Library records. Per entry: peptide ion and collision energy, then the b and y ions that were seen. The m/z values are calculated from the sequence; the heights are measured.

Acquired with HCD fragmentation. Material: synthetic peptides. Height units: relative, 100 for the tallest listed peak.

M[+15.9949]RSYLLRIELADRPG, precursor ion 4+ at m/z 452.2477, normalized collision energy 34
870.468:4 (y(8))
667.323:7 (b(5))
646.363:15 (b(10)^2+)
628.341:13 (y(6))
626.872:31 (y(11)^2+)
589.821:77 (b(9)^2+)
570.330:100 (y(10)^2+)
554.239:44 (b(4))
525.300:6 (b(8)^2+)
515.257:71 (y(5))
513.788:8 (y(9)^2+)
468.758:19 (b(7)^2+)
444.220:61 (y(4))
391.176:12 (b(3))
329.193:33 (y(3))
304.144:4 (b(2))
173.092:35 (y(2))

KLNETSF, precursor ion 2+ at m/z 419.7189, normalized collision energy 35
673.352:5 (b(6))
586.320:4 (b(5))
485.272:5 (b(4))
356.229:7 (b(3))
253.118:23 (y(2))
242.186:9 (b(2))
166.086:100 (y(1))

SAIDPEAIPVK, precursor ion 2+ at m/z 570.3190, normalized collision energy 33
981.562:8 (y(9))
868.477:29 (y(8))
797.404:1 (b(8))
753.451:76 (y(7))
684.320:2 (b(7))
656.398:8 (y(6))
613.283:1 (b(6))
527.355:11 (y(5))
456.318:8 (y(4))
434.742:3 (y(8)^2+)
387.187:8 (b(4))
377.229:49 (y(7)^2+)
343.234:100 (y(3))
272.160:9 (b(3))
246.181:4 (y(2))
159.076:33 (b(2))
147.113:13 (y(1))

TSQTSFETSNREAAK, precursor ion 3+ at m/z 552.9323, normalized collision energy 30
876.453:11 (y(8))
778.371:32 (y(14)^2+)
775.406:7 (y(7))
734.855:76 (y(13)^2+)
670.826:100 (y(12)^2+)
620.302:42 (y(11)^2+)
576.786:26 (y(10)^2+)
503.252:20 (y(9)^2+)
438.730:7 (y(8)^2+)
317.146:5 (b(3))
218.150:8 (y(2))
189.087:37 (b(2))
147.113:25 (y(1))

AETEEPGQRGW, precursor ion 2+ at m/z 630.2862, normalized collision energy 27
1188.528:1 (y(10))
1059.485:15 (y(9))
1055.475:1 (b(10))
998.454:2 (b(9))
958.438:11 (y(8))
842.353:1 (b(8))
829.395:20 (y(7))
700.353:100 (y(6))
657.273:1 (b(6))
603.300:4 (y(5))
594.768:1 (y(10)^2+)
560.220:9 (b(5))
546.278:1 (y(4))
530.246:7 (y(9)^2+)
528.241:1 (b(10)^2+)
479.723:1 (y(8)^2+)
431.177:6 (b(4))
418.220:3 (y(3))
415.201:1 (y(7)^2+)
350.680:6 (y(6)^2+)
302.135:7 (b(3))
262.119:3 (y(2))
205.097:2 (y(1))
201.087:14 (b(2))

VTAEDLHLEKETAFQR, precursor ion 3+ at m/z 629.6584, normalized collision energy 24
1258.654:1 (y(10))
1136.595:1 (b(10))
1121.595:2 (y(9))
1008.511:3 (y(8))
1008.500:3 (b(9))
894.450:45 (y(15)^2+)
879.468:2 (y(7))
879.457:2 (b(8))
843.926:100 (y(14)^2+)
808.407:19 (y(13)^2+)
766.373:1 (b(7))
751.373:3 (y(6))
743.886:11 (y(12)^2+)
719.365:1 (b(13)^2+)
686.373:41 (y(11)^2+)
683.846:1 (b(12)^2+)
633.322:3 (b(11)^2+)
629.831:35 (y(10)^2+)
629.314:60 (b(6))
622.331:4 (y(5))
568.801:1 (b(10)^2+)
561.301:2 (y(9)^2+)
521.283:2 (y(4))
504.759:1 (y(8)^2+)
504.753:1 (b(9)^2+)
450.246:2 (y(3))
440.238:2 (y(7)^2+)
440.232:2 (b(8)^2+)
401.203:2 (b(4))
303.178:1 (y(2))
272.160:1 (b(3))
201.123:18 (b(2))
175.119:1 (y(1))

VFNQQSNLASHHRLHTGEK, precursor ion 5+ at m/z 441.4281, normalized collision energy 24
750.395:5 (y(13)^2+)
693.373:28 (y(12)^2+)
684.367:6 (y(6))
636.831:83 (y(11)^2+)
617.304:12 (b(5))
601.313:35 (y(10)^2+)
557.797:10 (y(9)^2+)
529.610:100 (y(14)^3+)
500.599:56 (y(13)^3+)
489.246:45 (b(4))
462.585:63 (y(12)^3+)
424.890:75 (y(11)^3+)
401.211:21 (y(10)^3+)
372.200:7 (y(9)^3+)
361.187:17 (b(3))
326.514:4 (y(8)^3+)
247.144:25 (b(2))
167.092:5 (y(3)^2+)
147.113:12 (y(1))